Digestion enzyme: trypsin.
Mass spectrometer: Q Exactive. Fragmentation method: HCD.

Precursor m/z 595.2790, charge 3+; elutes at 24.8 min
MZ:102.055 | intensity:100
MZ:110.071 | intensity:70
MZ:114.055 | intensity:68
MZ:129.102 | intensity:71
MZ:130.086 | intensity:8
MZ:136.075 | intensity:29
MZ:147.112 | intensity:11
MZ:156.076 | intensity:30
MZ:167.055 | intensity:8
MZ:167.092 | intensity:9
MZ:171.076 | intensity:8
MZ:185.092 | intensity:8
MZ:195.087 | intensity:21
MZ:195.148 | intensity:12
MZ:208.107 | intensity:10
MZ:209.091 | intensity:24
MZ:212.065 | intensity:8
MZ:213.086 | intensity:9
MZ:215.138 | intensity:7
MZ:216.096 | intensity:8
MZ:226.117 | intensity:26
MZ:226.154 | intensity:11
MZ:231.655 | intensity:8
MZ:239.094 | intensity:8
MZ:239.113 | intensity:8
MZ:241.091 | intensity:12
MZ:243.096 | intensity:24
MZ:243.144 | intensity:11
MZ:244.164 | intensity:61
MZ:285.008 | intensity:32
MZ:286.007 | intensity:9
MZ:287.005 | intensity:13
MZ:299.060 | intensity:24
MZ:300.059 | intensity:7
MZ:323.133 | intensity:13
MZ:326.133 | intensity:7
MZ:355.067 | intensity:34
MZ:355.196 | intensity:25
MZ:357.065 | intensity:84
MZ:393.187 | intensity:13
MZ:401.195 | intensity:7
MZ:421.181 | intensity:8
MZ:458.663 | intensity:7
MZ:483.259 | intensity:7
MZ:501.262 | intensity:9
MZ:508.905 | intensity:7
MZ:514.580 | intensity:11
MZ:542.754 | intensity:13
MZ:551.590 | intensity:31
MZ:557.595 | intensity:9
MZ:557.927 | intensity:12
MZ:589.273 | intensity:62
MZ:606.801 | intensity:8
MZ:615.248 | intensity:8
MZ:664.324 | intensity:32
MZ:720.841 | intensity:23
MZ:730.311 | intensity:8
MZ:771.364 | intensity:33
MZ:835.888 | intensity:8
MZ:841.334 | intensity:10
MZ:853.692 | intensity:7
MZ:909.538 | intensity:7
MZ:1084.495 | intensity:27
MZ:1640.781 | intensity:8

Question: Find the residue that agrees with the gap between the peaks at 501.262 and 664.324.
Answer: It works out to 163.062, which fits tyrosine (Y) (residue mass 163.063).

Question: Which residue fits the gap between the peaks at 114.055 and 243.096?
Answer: The gap comes to 129.041. The residue that fits is glutamate (E), residue mass 129.043.

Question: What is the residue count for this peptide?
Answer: It contains 15 residues.

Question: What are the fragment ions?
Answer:
102.06 imm(E)
110.07 imm(H)
114.06 b(1)
129.10 y(1)-H2O
130.09 y(1)-NH3
136.08 imm(Y)
147.11 y(1)
167.09 internal GH-CO
195.09 internal GH
216.10 internal TN
226.12 internal QP
226.15 y(2)-H2O
243.10 b(2)
243.14 internal NK
244.16 y(2)
326.13 b(3)-H2O
355.20 y(3)-NH3
401.20 y(6) 2+
421.18 internal PEGH
483.26 y(4)-H2O
501.26 y(4)
514.58 y(13) 3+
542.75 y(9) 2+
557.60 y(14) 3+
557.93 y(14) 3+ iso1
589.27 precursor-H2O 3+
606.80 y(10) 2+
664.32 y(5)
720.84 y(12) 2+
771.36 y(13) 2+
835.89 y(14) 2+
1084.50 y(9)

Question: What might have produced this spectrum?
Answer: (+42.01)-AETNNKPEGHYEQPK, 99%